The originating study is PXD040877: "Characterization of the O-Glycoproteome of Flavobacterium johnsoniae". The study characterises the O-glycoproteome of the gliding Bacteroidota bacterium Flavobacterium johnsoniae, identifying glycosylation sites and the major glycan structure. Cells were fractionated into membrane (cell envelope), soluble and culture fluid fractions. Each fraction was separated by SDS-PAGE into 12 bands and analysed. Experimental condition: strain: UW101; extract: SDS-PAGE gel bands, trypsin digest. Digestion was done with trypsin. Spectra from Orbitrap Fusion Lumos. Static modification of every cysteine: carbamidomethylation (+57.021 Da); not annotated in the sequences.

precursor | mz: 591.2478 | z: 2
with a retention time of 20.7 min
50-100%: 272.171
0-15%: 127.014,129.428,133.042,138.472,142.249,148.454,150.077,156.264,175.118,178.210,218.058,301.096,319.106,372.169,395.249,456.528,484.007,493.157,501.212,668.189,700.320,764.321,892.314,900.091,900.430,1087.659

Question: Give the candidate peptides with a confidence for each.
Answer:
1. CGTVM[Oxidation]ETDPR | 0.99

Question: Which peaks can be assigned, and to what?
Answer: y2 = 272.171; b3 = 319.106; b3-H2O = 301.096; y6 = 764.321; b2 = 218.058; y6-CH4SO = 700.320; int M[Oxidation]ETD = 493.157; b8-H2O = 892.314; y1 = 175.118; b5-CH4SO = 501.212; a1 = 133.042

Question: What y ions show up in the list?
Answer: y1, y2 and y6.

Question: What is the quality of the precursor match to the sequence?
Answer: Theoretical m/z 591.2499; mass error -3.6 ppm.

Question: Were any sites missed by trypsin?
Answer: There are none.

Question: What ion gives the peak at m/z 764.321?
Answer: The peak at m/z 764.321 comes from y6, that is, the last 6 residues (METDPR), charge 1+.